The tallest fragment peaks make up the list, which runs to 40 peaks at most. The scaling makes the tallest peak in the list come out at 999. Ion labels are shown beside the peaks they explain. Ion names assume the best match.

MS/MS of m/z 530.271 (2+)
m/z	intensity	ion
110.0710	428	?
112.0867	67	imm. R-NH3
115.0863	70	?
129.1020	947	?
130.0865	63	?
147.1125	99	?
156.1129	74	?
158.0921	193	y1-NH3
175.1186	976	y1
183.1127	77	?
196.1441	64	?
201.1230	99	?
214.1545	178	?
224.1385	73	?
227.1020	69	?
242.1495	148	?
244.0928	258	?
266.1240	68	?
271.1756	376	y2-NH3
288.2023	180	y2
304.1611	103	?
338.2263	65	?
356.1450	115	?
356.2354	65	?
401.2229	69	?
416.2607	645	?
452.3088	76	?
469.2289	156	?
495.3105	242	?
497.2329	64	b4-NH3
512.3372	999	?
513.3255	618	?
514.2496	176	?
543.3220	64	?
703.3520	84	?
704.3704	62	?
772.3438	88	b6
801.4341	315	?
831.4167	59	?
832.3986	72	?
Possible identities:
  ERLDEELR: 85%
Modifications: none
Bond coverage: 2 of 7
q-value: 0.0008

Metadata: Derived from Mus musculus. The protease used was trypsin. Acquired on Orbitrap Exploris 480 with HCD.